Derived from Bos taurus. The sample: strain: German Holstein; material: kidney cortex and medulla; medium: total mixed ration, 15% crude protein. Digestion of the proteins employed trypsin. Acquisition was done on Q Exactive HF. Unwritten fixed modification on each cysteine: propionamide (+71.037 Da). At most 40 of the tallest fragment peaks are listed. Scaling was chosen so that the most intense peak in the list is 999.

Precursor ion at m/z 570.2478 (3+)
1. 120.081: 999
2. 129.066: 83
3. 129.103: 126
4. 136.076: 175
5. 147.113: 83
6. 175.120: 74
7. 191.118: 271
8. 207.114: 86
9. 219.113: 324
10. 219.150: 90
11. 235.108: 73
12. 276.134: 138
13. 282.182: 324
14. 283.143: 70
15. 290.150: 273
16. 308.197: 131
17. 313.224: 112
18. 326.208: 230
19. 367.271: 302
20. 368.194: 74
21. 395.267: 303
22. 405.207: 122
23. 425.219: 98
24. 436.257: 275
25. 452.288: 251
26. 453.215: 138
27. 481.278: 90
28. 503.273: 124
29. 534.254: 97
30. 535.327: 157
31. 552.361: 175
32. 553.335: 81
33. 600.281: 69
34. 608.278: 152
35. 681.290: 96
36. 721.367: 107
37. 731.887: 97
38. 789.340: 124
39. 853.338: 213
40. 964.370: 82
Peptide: FAAYFQQGDM[+15.9949]ESNGK - 0.99
Mods: oxidation on M10
Chemical formula: C74H105N19O26S
Mass error: +1.0 ppm
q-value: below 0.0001
Source protein: Glucose-6-phosphate isomerase (GPI, Q3ZBD7)
Location: 348-362
Stretches of unproven order: F1-A2, G8-D9, S12-G14
Identified fragments: 120.081 -> imm F | 129.103 -> y1-18 | 136.076 -> imm Y | 147.113 -> y1 | 191.118 -> a2 | 207.114 -> internal-AY-28 | 219.113 -> b2 | 235.108 -> internal-AY | 276.134 -> internal-FQ | 290.150 -> b3 | 405.207 -> y4 | 425.219 -> a4 | 453.215 -> b4 | 534.254 -> y5 | 600.281 -> b5 | 681.290 -> y6 | 789.340 -> y8-64 | 853.338 -> y8 | 964.370 -> y9-17